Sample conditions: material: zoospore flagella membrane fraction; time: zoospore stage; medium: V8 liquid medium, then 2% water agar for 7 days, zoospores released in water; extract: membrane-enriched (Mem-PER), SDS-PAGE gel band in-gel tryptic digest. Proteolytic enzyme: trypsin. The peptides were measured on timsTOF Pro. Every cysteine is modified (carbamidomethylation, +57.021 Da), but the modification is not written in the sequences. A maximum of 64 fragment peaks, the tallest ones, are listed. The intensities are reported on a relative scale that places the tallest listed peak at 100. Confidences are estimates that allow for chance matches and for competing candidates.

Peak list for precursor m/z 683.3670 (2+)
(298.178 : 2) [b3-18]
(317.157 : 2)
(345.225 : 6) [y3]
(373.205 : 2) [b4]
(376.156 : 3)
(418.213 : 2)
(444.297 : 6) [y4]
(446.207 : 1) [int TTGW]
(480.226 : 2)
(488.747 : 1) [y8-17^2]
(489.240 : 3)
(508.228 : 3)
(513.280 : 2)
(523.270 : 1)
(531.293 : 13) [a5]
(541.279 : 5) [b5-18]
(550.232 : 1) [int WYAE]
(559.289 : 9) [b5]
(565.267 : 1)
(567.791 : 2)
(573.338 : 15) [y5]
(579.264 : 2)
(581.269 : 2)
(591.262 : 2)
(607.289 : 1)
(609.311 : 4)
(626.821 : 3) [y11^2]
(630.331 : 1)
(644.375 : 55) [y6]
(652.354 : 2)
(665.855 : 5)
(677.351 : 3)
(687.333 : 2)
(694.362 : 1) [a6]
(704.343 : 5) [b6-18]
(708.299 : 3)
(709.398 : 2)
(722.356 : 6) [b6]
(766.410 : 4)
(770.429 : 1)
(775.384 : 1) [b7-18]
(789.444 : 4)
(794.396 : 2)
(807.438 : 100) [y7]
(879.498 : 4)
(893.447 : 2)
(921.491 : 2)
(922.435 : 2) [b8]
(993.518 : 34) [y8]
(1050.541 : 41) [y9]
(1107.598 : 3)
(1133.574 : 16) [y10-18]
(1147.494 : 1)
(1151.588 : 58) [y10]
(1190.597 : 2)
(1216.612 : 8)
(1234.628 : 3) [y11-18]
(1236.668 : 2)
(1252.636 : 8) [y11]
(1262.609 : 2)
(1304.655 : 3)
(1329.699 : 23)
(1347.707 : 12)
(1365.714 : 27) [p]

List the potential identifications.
{"LTTGWYAEVLGR": "confident"}

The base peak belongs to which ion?
At m/z 807.438 the ion is y7, which denotes the last 7 residues (YAEVLGR), charge 1+.